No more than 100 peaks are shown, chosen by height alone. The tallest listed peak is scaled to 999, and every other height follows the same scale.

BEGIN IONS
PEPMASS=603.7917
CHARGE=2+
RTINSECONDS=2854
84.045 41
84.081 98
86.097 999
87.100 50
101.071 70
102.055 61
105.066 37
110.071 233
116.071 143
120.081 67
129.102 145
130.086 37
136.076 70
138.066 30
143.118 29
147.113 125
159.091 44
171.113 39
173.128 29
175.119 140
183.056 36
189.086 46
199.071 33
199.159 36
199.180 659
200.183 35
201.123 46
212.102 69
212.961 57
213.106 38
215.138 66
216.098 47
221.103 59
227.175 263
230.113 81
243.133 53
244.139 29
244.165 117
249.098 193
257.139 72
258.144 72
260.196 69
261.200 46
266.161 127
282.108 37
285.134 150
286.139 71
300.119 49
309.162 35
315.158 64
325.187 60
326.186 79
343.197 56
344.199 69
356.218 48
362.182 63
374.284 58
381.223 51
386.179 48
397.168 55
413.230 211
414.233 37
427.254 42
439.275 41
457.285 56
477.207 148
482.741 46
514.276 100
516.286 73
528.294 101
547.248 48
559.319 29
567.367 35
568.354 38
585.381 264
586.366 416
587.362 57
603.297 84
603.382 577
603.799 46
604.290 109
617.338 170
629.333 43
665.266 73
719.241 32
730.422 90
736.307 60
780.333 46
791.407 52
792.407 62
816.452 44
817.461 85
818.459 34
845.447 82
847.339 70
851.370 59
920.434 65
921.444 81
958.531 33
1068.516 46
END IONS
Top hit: LLEAC(+47.98)TFHKP (confidence 75%)
Neutral mass: 1205.569 Da
Peak identities:
| m/z | ion |
|---|---|
| 84.045 | E-18 immonium |
| 84.081 | K-17 immonium |
| 86.097 | L/I immonium |
| 87.100 | L/I immonium 13C |
| 102.055 | E immonium |
| 110.071 | H immonium |
| 116.071 | y1 |
| 120.081 | F immonium |
| 199.180 | a2 |
| 200.183 | a2 13C |
| 227.175 | b2 |
| 244.165 | y2 |
| 356.218 | b3 |
| 381.223 | y3 |
| 386.179 | internal-TFH |
| 413.230 | internal-FHK |
| 414.233 | internal-FHK 13C |
| 427.254 | b4 |
| 514.276 | internal-TFHK |
| 528.294 | y4 |
| 547.248 | y9(2+) |
| 629.333 | y5 |
| 780.333 | y6 |
| 851.370 | y7 |

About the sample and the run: Source species: Bos taurus. The sample: strain: German Holstein; material: kidney cortex and medulla; medium: total mixed ration, 15% crude protein. Digestion was done with trypsin. Spectra were acquired on Q Exactive HF.